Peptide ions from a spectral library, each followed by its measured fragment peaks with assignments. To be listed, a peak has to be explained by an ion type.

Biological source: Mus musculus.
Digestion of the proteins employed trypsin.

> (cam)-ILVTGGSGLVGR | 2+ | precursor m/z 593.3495
314.205 3 int LVT
315.166 3 int VTGG
402.222 4 y9^2+
484.279 5 y5-17
501.313 14 y5
628.345 3 y7-17
645.357 5 y7
702.383 16 y8
803.431 100 y9
884.491 8 y10-18
902.503 65 y10
1015.590 10 y11
P(correct): 0.85